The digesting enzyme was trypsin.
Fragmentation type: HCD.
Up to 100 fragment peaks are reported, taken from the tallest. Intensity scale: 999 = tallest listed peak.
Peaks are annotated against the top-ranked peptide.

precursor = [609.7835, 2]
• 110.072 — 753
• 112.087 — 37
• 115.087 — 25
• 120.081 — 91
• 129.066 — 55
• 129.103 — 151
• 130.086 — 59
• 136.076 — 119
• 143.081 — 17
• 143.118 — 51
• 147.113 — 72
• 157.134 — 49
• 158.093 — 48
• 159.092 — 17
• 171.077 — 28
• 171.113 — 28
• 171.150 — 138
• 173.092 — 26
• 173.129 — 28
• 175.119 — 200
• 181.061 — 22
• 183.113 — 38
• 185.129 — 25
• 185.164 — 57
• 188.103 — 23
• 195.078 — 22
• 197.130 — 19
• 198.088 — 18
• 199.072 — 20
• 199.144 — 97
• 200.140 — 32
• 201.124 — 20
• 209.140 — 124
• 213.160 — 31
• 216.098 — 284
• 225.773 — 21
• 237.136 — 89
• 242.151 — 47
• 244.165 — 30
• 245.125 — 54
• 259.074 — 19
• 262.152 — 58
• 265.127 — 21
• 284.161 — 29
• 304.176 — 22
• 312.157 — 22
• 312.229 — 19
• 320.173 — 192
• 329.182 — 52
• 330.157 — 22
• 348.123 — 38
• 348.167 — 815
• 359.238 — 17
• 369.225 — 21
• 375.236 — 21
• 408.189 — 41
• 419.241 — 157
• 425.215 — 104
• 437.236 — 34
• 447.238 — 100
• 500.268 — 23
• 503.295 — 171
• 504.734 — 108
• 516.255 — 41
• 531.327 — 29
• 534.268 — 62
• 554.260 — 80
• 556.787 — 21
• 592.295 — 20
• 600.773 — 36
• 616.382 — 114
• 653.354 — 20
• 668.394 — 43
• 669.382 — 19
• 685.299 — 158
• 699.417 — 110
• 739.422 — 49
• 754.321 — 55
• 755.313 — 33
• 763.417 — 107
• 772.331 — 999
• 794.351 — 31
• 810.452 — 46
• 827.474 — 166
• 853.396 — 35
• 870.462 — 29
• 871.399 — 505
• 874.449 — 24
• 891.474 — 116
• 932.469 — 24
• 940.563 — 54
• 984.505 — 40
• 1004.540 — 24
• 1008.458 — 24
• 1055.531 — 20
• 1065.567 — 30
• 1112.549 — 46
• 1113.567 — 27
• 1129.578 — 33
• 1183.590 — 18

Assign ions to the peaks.
- y1, 175.119
- y2, 262.152
- y3, 425.215
- y4, 554.260
- y5, 685.299
- y6, 772.331
- y7, 871.399
- y8, 1008.458
- y8++, 504.734
- b3, 348.167
- b4, 447.238
- b5, 534.268
- b7, 794.351
- y1-NH3, 158.093
- y2-NH3, 245.125
- y3-NH3, 408.189
- y6-H2O, 754.321
- y7-H2O, 853.396
- b3-H2O, 330.157
- b5-H2O, 516.255
- a2, 183.113
- a3, 320.173
- a4, 419.241
- parent-H2O++, 600.773
- internal VH-CO, 209.140
- internal VH, 237.136
- internal SME, 348.123
- imm. H, 110.072
- imm. R-NH3, 112.087
- imm. Y, 136.076

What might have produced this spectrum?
{"(-17.03)-QVHVSMEYSR": "99%"}
Probably co-isolated: VVLAGDSAGANMAHATAIR [z=3] - b2 199.144, b3 312.229, y3 359.238, y5 531.327, y7 739.422, y8 870.462, y9 984.505